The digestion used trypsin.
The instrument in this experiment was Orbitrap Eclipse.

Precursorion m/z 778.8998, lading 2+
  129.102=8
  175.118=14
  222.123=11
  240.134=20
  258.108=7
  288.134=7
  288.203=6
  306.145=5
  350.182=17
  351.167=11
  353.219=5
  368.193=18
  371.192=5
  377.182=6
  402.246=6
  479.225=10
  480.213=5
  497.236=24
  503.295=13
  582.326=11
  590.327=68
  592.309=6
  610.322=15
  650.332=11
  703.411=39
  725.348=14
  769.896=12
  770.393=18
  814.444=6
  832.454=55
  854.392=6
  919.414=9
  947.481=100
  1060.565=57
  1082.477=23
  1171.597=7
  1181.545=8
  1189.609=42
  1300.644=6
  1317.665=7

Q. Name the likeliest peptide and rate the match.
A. (pyro)-QKQELDEISTNIR - 99%

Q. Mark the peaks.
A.
  175.118 y1+
  288.203 y2+
  402.246 y3+
  503.295 y4+
  590.327 y5+
  703.411 y6+
  832.454 y7+
  947.481 y8+
  1060.565 y9+
  1189.609 y10+
  1317.665 y11+
  240.134 b2+
  368.193 b3+
  497.236 b4+
  610.322 b5+
  725.348 b6+
  854.392 b7+
  814.444 y7-H2O+
  1171.597 y10-H2O+
  1300.644 y11-NH3+
  650.332 y11-H2O++
  222.123 b2-H2O+
  350.182 b3-H2O+
  351.167 b3-NH3+
  479.225 b4-H2O+
  480.213 b4-NH3+
  592.309 b5-H2O+
  582.326 a5+
  769.896 parent-H2O++
  770.393 parent-NH3++
  258.108 int QE
  371.192 int QEL

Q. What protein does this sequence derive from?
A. ESAT-6-like protein EsxB (esxB, P9WNK5), residues 65 to 77.

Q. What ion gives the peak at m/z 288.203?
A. m/z 288.203 is due to y2+, that is, the last 2 residues (IR), charge 1+.